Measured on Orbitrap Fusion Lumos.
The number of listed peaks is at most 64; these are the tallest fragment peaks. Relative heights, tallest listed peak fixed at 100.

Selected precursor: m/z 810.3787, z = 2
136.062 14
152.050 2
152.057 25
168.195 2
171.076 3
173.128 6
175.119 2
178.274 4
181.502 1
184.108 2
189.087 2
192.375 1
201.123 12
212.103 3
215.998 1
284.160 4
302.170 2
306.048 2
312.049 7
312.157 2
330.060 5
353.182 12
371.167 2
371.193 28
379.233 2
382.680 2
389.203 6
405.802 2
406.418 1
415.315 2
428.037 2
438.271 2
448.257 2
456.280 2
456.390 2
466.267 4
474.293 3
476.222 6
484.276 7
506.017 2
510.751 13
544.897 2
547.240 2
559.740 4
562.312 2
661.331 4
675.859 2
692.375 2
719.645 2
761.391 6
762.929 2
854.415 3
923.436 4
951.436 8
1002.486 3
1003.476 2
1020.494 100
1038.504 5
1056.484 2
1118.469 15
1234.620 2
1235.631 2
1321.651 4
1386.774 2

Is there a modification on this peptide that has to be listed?
Yes, the peptide carries phosphorylation on S7.

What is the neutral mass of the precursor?
A neutral mass of 1618.743 Da follows from (m/z − 1.00728) × 2.

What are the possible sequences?
SLSTIPS[+79.9663]YEQMKR (99%)

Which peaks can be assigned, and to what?
- 171.08: internal-ST-H2O
- 173.13: a2
- 175.12: y1
- 189.09: internal-ST
- 201.12: b2
- 284.16: internal-LST-H2O
- 302.17: internal-LST
- 371.19: b4-H2O
- 389.20: b4
- 484.28: b5-H2O
- 510.75: y8-H3PO4 2+
- 559.74: y8 2+
- 562.31: y4
- 661.33: y11-H3PO4 2+
- 761.39: prec-H3PO4 2+
- 854.42: y6
- 923.44: y7-H3PO4
- 1020.49: y8-H3PO4
- 1118.47: y8
- 1234.62: y10-H3PO4
- 1235.63: y10-H3PO4 M+1
- 1321.65: y11-H3PO4

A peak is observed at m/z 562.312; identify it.
That peak, m/z 562.312, is y4: the last 4 residues (QMKR), charge 1+.

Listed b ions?
b2 and b4.